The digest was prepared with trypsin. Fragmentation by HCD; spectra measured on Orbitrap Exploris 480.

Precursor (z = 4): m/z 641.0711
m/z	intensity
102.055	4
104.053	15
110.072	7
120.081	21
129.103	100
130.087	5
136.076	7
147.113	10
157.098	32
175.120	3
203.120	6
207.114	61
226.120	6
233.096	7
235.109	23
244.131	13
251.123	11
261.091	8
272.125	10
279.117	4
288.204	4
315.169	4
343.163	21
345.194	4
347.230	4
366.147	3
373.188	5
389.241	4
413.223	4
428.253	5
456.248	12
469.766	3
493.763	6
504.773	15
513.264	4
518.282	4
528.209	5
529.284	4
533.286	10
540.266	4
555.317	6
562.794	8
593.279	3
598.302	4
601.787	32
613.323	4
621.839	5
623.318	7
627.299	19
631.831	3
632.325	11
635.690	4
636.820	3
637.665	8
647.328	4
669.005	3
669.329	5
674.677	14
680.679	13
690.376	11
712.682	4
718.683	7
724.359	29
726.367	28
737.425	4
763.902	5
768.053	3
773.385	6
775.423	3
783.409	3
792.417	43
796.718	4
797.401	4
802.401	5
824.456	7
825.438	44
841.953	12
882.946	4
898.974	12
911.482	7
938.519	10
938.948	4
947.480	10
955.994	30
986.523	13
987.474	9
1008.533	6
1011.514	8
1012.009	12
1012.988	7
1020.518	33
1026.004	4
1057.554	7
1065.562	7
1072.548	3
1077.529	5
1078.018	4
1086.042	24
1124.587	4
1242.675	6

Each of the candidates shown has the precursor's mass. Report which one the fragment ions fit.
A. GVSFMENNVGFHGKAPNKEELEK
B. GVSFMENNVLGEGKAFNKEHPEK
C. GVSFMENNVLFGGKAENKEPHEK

Candidate A, GVSFMENNVGFHGKAPNKEELEK.

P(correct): 0.99
Fragment annotation: 102.055 -> immonium E | 104.053 -> immonium M | 110.072 -> immonium H | 120.081 -> immonium F | 129.103 -> a2 | 130.087 -> y1-NH3 | 147.113 -> y1 | 157.098 -> b2 | 207.114 -> SF-CO internal | 226.120 -> b3-H2O | 233.096 -> ME-CO internal | 235.109 -> SF internal | 244.131 -> b3 | 251.123 -> FM-CO internal | 261.091 -> ME internal | 279.117 -> FM internal | 366.147 -> SFM internal | 373.188 -> b4-H2O | 389.241 -> y3 | 493.763 -> y8^2+ | 518.282 -> y4 | 529.284 -> y9^2+ | 613.323 -> y11-NH3^2+ | 621.839 -> y11^2+ | 637.665 -> y17^3+ | 647.328 -> y5 | 680.679 -> y18^3+ | 690.376 -> y12^2+ | 724.359 -> y19^3+ | 763.902 -> y13^2+ | 773.385 -> y20^3+ | 775.423 -> y6 | 783.409 -> y14-H2O^2+ | 792.417 -> y14^2+ | 802.401 -> y21^3+ | 841.953 -> y15^2+ | 898.974 -> y16^2+ | 947.480 -> y17-NH3^2+ | 955.994 -> y17^2+ | 986.523 -> y8 | 1011.514 -> y18-H2O^2+ | 1012.009 -> y18-NH3^2+ | 1020.518 -> y18^2+ | 1057.554 -> y9 | 1077.529 -> y19-NH3^2+ | 1078.018 -> b20-H2O^2+ | 1086.042 -> y19^2+ | 1242.675 -> y11